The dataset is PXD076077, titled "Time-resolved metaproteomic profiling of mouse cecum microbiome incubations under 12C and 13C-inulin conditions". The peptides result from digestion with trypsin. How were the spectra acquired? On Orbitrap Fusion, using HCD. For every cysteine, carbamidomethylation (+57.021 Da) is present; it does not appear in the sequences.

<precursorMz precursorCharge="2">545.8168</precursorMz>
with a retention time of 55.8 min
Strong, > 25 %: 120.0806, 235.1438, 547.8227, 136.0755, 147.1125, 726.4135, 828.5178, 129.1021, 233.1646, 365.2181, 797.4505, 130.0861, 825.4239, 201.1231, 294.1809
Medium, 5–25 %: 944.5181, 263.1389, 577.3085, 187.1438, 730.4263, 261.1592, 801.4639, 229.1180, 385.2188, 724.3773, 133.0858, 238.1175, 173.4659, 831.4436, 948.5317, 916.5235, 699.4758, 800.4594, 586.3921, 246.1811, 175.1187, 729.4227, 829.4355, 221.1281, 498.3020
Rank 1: RLDILDAFK
Conf.: high, 98%
Other candidates: none in contention
Modified residues: none | Molecular formula: C50H83N13O14 | Error: +0.7 ppm | Matched intensity: 41% | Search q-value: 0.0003
Peak identities:
  120.0806 Imm-F
  147.1125 y1
  726.4135 b6
  129.1021 y1-H2O
  365.2181 y3
  797.4505 b7
  130.0861 y1-NH3
  294.1809 y2
  944.5181 b8
  385.2188 b3
  916.5235 a8
  498.3020 b4